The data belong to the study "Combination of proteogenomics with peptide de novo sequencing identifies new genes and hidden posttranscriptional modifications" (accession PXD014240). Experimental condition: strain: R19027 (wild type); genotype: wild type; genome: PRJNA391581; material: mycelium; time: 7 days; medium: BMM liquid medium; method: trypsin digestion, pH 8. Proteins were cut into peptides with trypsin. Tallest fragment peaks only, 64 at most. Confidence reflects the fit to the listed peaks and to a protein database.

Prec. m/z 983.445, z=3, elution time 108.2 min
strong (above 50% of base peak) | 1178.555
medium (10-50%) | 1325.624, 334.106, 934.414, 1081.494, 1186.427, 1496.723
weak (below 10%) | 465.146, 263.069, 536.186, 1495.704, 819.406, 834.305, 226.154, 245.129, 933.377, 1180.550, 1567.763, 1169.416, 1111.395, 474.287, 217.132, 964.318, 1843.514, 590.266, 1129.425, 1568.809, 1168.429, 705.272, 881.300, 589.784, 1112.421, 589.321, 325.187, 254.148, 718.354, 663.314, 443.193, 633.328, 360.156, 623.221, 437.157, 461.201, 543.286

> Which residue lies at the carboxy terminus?
Lysine, written K.

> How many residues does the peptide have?
27 amino acid residues.

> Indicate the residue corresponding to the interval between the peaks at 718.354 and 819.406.
They sit 101.052 apart, and that matches threonine (T) (residue mass 101.048).

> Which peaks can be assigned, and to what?
474.287 y4 | 589.321 y5 | 718.354 y6 | 819.406 y7 | 1081.494 y9 | 1178.555 y10 | 589.784 y10^2 | 1325.624 y11 | 663.314 y11^2 | 1495.704 y13 | 263.069 b2 | 334.106 b3 | 465.146 b4 | 536.186 b5 | 623.221 b6 | 881.300 b8 | 1129.425 b10 | 1186.427 b11 | 1111.395 b10-18 | 1168.429 b11-18 | 217.132 internal-FP-28 | 245.129 internal-FP | 254.148 internal-GPV | 325.187 internal-GPVA | 360.156 internal-PFD | 461.201 internal-PFDT | 705.272 internal-PFDTED

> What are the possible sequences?
DM[+15.9949]AMASEETFGPVAGLFPFDTEDEVVK
Assignment confidence: firm, 99%
Other candidates: none